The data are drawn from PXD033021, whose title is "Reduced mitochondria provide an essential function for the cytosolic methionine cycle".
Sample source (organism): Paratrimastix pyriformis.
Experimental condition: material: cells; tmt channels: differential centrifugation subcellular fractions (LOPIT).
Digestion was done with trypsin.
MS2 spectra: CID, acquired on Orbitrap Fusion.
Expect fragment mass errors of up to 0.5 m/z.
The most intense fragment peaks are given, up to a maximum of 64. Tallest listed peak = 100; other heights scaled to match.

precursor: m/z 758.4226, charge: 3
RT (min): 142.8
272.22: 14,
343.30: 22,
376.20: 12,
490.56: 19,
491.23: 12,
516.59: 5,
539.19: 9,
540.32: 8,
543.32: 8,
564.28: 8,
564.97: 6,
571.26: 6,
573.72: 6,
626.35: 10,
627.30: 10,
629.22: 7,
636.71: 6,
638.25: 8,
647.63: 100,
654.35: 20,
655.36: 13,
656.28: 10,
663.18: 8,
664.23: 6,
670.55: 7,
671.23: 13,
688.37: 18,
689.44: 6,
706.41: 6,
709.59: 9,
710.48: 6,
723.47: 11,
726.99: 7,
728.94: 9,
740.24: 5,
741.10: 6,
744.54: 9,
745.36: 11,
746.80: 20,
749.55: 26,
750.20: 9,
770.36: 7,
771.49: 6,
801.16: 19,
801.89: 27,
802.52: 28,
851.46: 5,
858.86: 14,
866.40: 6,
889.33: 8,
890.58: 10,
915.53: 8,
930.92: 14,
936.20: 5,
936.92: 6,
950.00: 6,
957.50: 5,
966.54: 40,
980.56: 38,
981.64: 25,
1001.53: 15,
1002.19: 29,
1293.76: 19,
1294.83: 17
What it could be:
  [+229.1629]-VLFVSQENFPLVQEAAPR [99%]
Mods: a TMT 6/10/11-plex tag on the N-terminus
Molecular formula: C102[13C]4H166N25[15N]O29
Mass error: +1.8 ppm
Explained intensity: 47%
Taxon: Paratrimastix pyriformis
Precursor neutral mass: 2272.246 Da
Annotated peaks:
272.22 y2
343.30 y3
491.23 y9++
543.32 y5
564.28 y10++
647.63 b9++
654.35 y6-NH3
670.55 b4-H2O
671.23 y6
688.37 b4
689.44 b4 iso1
741.10 y13-H2O++
750.20 y13++
770.36 y7
801.89 b12++
930.92 b14++
980.56 y9
981.64 y9 iso1
1001.53 b16++
1293.76 b9
1294.83 b9 iso1